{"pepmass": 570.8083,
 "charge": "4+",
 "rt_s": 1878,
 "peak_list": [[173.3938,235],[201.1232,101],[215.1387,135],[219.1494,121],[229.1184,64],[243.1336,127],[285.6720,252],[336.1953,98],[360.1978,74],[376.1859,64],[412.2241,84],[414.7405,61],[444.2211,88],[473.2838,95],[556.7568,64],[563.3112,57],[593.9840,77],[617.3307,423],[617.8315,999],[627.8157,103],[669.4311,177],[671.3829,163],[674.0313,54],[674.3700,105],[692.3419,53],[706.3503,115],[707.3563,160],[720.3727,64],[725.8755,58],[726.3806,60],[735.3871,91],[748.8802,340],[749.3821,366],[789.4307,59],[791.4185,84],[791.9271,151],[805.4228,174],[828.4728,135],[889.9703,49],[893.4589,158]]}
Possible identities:
1. LEAGLPLHGHELGN(+0.98)GLTPLNAR: moderate
Precursor neutral mass: 2279.204 Da
Peak assignments: 360.1978 (y3); 473.2838 (y4); 285.6720 (y5++); 671.3829 (y6); 336.1953 (y6++); 243.1336 (b2); 720.3727 (b14++); 748.8802 (b15++); 805.4228 (b16++); 889.9703 (y17-H2O++); 215.1387 (a2); 749.3821 (b15++ iso1)

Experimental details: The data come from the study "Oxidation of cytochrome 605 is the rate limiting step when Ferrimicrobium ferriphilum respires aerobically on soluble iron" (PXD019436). Sample organism: Ferrimicrobium acidiphilum DSM 19497. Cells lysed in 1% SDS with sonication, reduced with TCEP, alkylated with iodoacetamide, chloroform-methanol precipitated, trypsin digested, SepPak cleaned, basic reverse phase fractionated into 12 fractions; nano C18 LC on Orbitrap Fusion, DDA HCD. For digestion, trypsin was used. Precursors were fragmented using HCD; instrument: Orbitrap Fusion.